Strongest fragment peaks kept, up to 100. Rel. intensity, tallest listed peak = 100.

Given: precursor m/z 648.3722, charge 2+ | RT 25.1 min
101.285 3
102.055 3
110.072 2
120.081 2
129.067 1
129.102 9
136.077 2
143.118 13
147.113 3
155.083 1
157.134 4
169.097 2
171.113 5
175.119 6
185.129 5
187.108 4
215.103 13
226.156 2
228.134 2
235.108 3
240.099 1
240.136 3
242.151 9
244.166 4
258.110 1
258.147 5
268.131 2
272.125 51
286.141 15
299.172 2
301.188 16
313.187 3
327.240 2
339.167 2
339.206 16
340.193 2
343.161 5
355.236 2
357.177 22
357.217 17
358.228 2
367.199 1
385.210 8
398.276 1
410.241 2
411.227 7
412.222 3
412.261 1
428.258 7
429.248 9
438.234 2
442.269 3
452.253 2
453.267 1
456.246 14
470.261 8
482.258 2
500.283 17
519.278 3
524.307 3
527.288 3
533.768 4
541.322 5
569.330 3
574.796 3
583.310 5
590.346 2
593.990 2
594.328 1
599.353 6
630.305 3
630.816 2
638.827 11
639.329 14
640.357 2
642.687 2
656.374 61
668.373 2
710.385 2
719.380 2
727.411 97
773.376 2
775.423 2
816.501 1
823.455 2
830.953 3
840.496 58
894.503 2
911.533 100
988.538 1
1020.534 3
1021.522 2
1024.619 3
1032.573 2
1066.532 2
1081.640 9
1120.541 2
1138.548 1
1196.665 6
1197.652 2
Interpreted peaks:
147.113 → y1+ +K
244.166 → y2+ +P
301.188 → y3+ +G
429.248 → y4+ +Q
500.283 → y5+ +A
599.353 → y6+ +V
656.374 → y7+ +G
727.411 → y8+ +A
840.496 → y9+ +I
911.533 → y10+ +A
1024.619 → y11+ +I
1081.640 → y12+ +G
541.322 → y12++
1196.665 → y13+ +D
215.103 → b2+ +VD
272.125 → b3+ +G
385.210 → b4+ +I
456.246 → b5+ +A
569.330 → b6+ +I
129.102 → y1-H2O+
226.156 → y2-H2O+
412.222 → y4-NH3+
710.385 → y8-NH3+
894.503 → y10-NH3+
367.199 → b4-H2O+
438.234 → b5-H2O+
187.108 → a2+
357.217 → a4+
129.067 → int AG
143.118 → int GI-CO
155.083 → int GP
157.134 → int IA-CO
171.113 → int GI
185.129 → int IA
228.134 → int AGV
242.151 → int GIA
286.141 → int DGI
299.172 → int VAQ
313.187 → int AIAG
355.236 → int GIAI
357.177 → int DGIA
First choice: VDGIAIAGVAQGPK
Confidence in the match: very strong
Competing matches: none in contention
Mods: none | Chemical formula: C57H98N16O18 | Calculated monoisotopic mass: 1294.7245 Da | Error: +4.1 ppm | Matched intensity: 77% | Backbone bonds with an ion: 13 of 13 | Precursor neutral mass: 1294.730 Da | Residues the ladder does not order: none

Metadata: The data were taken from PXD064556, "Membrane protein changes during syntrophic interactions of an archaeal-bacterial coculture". Species in the dataset: Nitratidesulfovibrio vulgaris str. Hildenborough and Methanococcus maripaludis S2. Sample details: treatment: monoculture; material: whole cells; medium: CCMA medium, anaerobic, 37 °C; time: stationary phase. Protease used: trypsin. Precursors were fragmented using HCD; instrument: Orbitrap Exploris 480.